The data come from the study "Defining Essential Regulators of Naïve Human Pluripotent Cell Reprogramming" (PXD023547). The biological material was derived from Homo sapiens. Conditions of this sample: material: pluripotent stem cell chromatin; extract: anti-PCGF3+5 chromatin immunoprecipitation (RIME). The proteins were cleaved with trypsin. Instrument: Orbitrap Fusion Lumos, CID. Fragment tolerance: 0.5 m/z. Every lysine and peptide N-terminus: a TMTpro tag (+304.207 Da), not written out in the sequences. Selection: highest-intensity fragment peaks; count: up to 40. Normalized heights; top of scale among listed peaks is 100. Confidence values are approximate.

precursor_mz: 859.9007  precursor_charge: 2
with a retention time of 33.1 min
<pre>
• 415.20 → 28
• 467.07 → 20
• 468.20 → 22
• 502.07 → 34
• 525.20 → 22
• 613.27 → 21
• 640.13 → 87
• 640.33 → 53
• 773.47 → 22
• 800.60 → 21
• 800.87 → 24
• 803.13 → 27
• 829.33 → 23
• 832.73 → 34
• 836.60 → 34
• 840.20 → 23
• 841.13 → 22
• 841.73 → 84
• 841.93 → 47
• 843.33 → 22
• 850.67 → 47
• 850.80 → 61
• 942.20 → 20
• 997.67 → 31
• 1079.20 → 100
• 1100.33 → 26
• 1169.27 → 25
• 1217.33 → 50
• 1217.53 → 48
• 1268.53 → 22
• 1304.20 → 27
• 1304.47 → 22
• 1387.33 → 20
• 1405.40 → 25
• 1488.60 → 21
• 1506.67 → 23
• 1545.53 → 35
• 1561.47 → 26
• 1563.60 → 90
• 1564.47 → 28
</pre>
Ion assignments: {"y4": 415.20, "b1": 468.20, "y5": 502.07, "b2": 525.20, "b3": 640.13, "parent-H2O++": 850.80, "b7": 942.20, "y11": 1079.20, "b9": 1217.33, "b10": 1304.47, "b11-H2O": 1387.33, "b11": 1405.40, "b12-H2O": 1488.60, "b12": 1506.67, "b13-H2O": 1545.53, "b13": 1563.60, "b13 M+1": 1564.47}
Candidate: YGDGGSTFQSTTGH, 99%
Mass error: +0.0 ppm
Share of listed intensity explained: 49%
Bond coverage: 9 of 13
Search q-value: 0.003
Protein's organism: Homo sapiens
Precursor neutral mass: 1717.787 Da
Residues the ladder does not order: G4-T7, F8-Q9